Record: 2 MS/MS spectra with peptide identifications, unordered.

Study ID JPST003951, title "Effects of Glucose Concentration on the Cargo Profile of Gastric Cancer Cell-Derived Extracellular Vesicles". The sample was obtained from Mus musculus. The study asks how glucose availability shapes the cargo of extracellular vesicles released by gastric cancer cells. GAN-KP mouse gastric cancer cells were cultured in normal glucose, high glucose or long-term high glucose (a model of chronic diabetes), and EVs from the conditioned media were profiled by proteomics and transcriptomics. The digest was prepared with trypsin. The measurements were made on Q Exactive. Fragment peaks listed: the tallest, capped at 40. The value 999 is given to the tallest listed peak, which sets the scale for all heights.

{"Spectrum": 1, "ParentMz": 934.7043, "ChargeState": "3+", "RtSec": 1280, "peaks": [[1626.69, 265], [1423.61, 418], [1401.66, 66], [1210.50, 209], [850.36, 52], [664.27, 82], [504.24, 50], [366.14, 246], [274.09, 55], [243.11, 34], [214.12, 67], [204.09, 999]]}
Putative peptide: N(+1378.48)VSC(+57.02)LWC(+57.02)NENK
Confidence: probable
Calculated monoisotopic mass: 2801.0777 Da; Explained intensity: 94%; Bond coverage: 4 of 10; Stretches of unproven order: N1-V2, S3-L5, N8-K11
Annotated peaks:
* 204.09 = HexNAc
* 214.12 = b2
* 366.14 = HexHexNAc
* 504.24 = y4
* 664.27 = y5
* 850.36 = y6
* 1210.50 = y9
* 1423.61 = Y0
* 1626.69 = Y1

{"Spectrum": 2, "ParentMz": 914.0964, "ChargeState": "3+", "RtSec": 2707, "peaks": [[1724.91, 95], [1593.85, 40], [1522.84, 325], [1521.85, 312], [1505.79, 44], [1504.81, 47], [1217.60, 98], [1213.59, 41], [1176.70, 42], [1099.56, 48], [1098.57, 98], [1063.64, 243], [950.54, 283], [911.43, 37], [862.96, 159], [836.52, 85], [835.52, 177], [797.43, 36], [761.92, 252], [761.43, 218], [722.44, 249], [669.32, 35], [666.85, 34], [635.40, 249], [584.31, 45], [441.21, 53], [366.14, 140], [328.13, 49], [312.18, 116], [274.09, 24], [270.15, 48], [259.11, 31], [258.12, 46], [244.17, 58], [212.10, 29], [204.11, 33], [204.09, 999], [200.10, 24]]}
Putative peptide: N(+1216.42)GSSIIDLSPLIHR at M+2
Confidence: probable
Calculated monoisotopic mass: 2737.2540 Da; Explained intensity: 81%; Bond coverage: 8 of 13; Stretches of unproven order: N1-S3, P10-I12, H13-R14
Annotated peaks:
* 204.09 = HexNAc
* 259.11 = b3
* 312.18 = y2
* 328.13 = b4-H2O
* 366.14 = HexHexNAc
* 441.21 = b5-H2O
* 635.40 = y5
* 669.32 = b7-H2O
* 722.44 = y6
* 761.43 = Y0^2
* 761.92 = Y0^2 13C
* 835.52 = y7
* 862.96 = Y1^2
* 950.54 = y8
* 1063.64 = y9
* 1176.70 = y10
* 1521.85 = Y0
* 1522.84 = Y0 13C
* 1724.91 = Y1